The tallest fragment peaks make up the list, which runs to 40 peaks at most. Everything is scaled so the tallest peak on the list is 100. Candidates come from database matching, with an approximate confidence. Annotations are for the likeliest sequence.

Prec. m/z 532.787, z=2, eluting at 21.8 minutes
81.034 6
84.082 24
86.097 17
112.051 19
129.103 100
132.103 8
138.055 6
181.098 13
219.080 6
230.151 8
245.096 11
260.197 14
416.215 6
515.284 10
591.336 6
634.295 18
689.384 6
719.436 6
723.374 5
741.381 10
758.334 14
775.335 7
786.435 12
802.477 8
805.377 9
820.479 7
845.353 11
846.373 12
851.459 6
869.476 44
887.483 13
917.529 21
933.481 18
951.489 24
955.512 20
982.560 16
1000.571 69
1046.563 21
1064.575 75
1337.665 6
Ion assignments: Imm-K-NH3 (84.08) | Imm-L/I (86.10) | y1 (132.10) | b2-CH4SO (181.10) | b2 (245.10) | y2 (260.20) | y5 (591.34) | y6 (719.44) | b7-CH4SO (741.38) | y7-H2O (802.48) | b7 (805.38) | y7 (820.48) | b8-CH4SO (869.48) | y8 (917.53) | b8 (933.48) | parent (1064.58)
Peptide call: M(ox)PTKETTKL (confidence 99%)
Chemical formula: C45H81N11O16S
Calculated mass: 1063.5583 Da
Matched intensity: 41%
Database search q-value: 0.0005
Protein: Mitotic checkpoint serine/threonine-protein kinase BUB1 beta (BUB1B, O60566)
Observed mass: 1063.559 Da

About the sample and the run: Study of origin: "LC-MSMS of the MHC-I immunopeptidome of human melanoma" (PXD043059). The material is from Homo sapiens. Conditions of this sample: extract: MHC class I immunoprecipitated peptides. The samples were not digested with a protease. Instrument | orbitrap.